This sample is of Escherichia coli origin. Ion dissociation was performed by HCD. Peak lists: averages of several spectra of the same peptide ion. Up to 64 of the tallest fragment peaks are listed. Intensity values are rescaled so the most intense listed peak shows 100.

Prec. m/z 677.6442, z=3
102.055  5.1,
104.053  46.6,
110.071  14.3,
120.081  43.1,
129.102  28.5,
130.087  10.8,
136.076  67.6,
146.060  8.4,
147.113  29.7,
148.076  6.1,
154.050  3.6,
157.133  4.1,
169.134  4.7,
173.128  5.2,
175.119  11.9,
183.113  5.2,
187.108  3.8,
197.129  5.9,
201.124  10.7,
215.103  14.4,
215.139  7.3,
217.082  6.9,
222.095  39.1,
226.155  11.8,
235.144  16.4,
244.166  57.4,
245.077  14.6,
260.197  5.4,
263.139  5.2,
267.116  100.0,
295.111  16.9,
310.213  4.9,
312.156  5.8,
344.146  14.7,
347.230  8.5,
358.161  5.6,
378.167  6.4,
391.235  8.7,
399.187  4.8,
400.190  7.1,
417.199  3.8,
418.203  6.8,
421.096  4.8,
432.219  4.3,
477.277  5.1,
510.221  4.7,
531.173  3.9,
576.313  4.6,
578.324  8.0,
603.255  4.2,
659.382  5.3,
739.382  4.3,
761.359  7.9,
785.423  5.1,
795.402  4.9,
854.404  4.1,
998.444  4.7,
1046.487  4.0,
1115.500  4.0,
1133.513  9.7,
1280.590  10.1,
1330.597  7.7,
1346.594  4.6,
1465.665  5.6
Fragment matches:
102.06,E immonium
104.05,M immonium
120.08,F immonium
129.10,y1-H2O+
130.09,y1-NH3+
136.08,Y immonium
147.11,y1+
187.11,int(VD-CO)
215.10,int(VD)
217.08,int(DE-CO)
226.16,y2-H2O+
235.14,int(YV-CO)
244.17,y2+
245.08,int(DE)
263.14,int(YV)
267.12,a2+
295.11,b2+
344.15,int(VDE)
358.16,int(DEI)
378.17,int(YVD)
391.24,y3+
576.31,y5+
739.38,y6+
1046.49,y9+
1115.50,y10-H2O+
1133.51,y10+
1280.59,y11+
Top hit: MYVDEIFSGLDYANFPK + a sodium ion in place of a proton (+21.982 Da) (site open)
Estimated probability: 99%
From protein: GTP cyclohydrolase 1 (folE, P0A6T5)